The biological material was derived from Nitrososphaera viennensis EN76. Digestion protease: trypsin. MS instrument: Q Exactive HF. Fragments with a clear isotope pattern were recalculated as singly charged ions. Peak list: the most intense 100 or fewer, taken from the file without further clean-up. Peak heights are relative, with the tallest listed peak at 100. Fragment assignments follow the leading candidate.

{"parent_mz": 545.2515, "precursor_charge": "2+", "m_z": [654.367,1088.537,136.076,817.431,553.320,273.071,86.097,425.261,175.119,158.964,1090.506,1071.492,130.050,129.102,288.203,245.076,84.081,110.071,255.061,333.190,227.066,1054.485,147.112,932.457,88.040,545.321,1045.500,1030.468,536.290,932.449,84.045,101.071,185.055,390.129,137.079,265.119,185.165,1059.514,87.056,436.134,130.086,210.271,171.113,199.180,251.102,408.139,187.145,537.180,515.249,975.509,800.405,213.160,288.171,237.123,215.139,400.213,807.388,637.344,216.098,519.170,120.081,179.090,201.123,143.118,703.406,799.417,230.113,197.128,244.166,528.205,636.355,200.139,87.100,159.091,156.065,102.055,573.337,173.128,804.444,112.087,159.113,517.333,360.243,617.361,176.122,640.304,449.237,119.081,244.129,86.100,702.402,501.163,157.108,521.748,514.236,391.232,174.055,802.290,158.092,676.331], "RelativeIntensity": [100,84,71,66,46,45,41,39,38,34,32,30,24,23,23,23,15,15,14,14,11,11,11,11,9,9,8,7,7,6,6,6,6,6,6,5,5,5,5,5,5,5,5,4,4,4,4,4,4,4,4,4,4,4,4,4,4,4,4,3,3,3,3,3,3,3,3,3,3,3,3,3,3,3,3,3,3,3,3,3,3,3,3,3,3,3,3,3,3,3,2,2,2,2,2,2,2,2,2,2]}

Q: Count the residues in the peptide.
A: The peptide is 8 residues long.

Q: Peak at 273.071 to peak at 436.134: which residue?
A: The spacing of 163.063 matches tyrosine (Y), whose residue mass is 163.063.

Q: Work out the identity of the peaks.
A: 175.119 y1 +R, 288.203 y2 +L, 425.261 y3 +H, 553.320 y4 +Q, 654.367 y5 +T, 817.431 y6 +Y, 932.457 y7 +D, 273.071 b2 +[Acetyl]-DD, 436.134 b3 +Y, 537.180 b4 +T, 157.108 y1-H2O, 158.092 y1-NH3, 536.290 y4-NH3, 636.355 y5-H2O, 637.344 y5-NH3, 799.417 y6-H2O, 800.405 y6-NH3, 400.213 y6-H2O^2, 255.061 b2-H2O, 519.170 b4-H2O, 130.050 a1, 245.076 a2, 408.139 a3, 230.113 int. TQ, 237.123 int. YT-CO, 265.119 int. YT, 84.045 imm(Q-NH3), 86.097 imm(L/I), 88.040 imm(D), 101.071 imm(Q), 110.071 imm(H), 112.087 imm(R-NH3), 136.076 imm(Y), 87.100 imm(L/I) 13C, 137.079 imm(Y) 13C, 176.122 y1 13C

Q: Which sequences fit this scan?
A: [Acetyl]-DDYTQHLR 0.85

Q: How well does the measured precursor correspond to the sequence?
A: That is an error of -0.2 ppm, since the calculated m/z is 545.2516.

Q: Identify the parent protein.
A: Protein translocase SecE subunit (secE, A0A060HV35), residues 24 to 31.

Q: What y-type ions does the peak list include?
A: y1, y2, y3, y4, y5, y6 and y7.